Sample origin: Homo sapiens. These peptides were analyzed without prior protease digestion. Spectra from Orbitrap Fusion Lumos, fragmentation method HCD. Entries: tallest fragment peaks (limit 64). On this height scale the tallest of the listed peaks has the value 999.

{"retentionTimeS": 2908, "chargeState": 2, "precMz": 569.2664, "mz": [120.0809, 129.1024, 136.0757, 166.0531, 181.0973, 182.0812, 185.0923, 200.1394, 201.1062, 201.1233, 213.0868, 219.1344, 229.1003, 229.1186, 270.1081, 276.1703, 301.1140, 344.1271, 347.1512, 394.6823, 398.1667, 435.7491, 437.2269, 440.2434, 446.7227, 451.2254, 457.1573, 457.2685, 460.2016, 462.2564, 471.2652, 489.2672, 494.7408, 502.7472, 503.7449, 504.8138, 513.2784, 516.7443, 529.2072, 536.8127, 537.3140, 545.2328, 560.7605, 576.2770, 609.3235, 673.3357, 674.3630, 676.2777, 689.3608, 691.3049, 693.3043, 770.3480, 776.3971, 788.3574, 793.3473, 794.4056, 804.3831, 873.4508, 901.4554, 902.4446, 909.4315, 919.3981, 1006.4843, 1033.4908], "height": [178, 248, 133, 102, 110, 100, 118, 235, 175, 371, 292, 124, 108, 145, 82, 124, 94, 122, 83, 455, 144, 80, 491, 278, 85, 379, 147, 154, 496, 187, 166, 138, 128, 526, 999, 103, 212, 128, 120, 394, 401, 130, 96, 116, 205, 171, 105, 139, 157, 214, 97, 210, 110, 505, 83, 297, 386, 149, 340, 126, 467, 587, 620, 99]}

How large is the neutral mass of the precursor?
Mass (neutral) 1136.518 Da, computed as (m/z − 1.00728) × 2.

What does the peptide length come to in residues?
Its length is 10 residues.

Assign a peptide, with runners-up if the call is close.
MPDGQFKDIS (firm)

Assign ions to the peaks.
y2 at 219.1344, y4 at 462.2564, y5 at 609.3235, y7 at 794.4056, y8 at 909.4315, y9 at 1006.4843, y9²⁺ at 503.7449, b2 at 229.1003, b3 at 344.1271, b5 at 529.2072, b6 at 676.2777, b8 at 919.3981, b8²⁺ at 460.2016, b9²⁺ at 516.7443, y2-H2O at 201.1233, y7-H2O at 776.3971, y9-H2O²⁺ at 494.7408, a2 at 201.1062, int. PD-CO at 185.0923, int. PD at 213.0868, int. DI at 229.1186, int. PDG at 270.1081, int. FK at 276.1703, int. DGQ at 301.1140, int. PDGQ at 398.1667, int. PDGQF at 545.2328, imm(F) at 120.0809

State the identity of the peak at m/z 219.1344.
Identity of m/z 219.1344: y2 - the last 2 residues (IS), charge 1+.

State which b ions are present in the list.
b2, b3, b5, b6, b8 and b9.

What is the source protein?
Peroxiredoxin-1 (PRDX1, Q06830), residues 21 to 30.